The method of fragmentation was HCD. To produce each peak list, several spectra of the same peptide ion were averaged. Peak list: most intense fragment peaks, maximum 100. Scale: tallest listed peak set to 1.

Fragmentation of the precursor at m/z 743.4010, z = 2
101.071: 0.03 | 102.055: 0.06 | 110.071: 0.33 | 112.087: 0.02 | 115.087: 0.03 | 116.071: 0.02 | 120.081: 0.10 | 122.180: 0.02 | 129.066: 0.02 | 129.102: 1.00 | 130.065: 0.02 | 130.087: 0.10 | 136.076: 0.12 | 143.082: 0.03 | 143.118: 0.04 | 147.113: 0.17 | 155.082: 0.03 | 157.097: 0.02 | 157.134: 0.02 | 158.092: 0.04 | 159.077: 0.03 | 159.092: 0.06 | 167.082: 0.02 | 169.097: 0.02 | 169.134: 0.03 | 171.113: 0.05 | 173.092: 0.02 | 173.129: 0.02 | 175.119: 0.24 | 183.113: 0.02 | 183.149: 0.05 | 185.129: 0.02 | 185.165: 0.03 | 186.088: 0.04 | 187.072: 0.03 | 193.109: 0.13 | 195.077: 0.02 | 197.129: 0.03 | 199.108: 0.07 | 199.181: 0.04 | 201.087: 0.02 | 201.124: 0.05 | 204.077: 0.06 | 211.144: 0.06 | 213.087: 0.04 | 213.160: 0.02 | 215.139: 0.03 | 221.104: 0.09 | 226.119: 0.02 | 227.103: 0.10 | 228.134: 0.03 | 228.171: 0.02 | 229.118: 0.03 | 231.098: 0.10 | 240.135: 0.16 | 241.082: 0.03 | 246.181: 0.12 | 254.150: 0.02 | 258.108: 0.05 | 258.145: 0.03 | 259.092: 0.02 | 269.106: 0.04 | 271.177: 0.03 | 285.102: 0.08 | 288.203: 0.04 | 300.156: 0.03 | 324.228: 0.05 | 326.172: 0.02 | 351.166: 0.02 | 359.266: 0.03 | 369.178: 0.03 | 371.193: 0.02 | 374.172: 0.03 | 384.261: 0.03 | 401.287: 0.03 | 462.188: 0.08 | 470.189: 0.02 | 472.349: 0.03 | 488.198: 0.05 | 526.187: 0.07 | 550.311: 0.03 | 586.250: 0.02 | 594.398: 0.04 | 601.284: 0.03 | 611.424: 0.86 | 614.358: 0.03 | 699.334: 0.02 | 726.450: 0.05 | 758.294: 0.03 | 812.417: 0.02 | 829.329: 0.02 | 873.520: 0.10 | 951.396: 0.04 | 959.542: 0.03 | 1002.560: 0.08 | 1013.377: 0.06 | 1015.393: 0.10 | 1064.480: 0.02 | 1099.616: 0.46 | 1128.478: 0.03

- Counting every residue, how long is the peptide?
  Number of residues: 12.

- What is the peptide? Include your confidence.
  EEKPEFDPILLR
Estimated probability: 0.99

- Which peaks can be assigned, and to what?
  611.424 (y5) | 1099.616 (y9) | 175.119 (y1) | 873.520 (y7) | 120.081 (immonium F) | 231.098 (a2) | 1002.560 (y8) | 102.055 (a1) | 726.450 (y6) | 324.228 (int(PIL)) | 594.398 (y5-NH3) | 158.092 (y1-NH3) | 288.203 (y2) | 384.261 (y3-NH3) | 374.172 (int(PEF)) | 550.311 (y9(2+)) | 271.177 (y2-NH3) | 369.178 (b3-H2O) | 614.358 (y10(2+)) | 401.287 (y3) | 241.082 (b2-H2O) | 699.334 (int(PEFDPI)) | 112.087 (immonium R-NH3) | 586.250 (int(PEFDP)) | 326.172 (int(DPI)) | 259.092 (b2)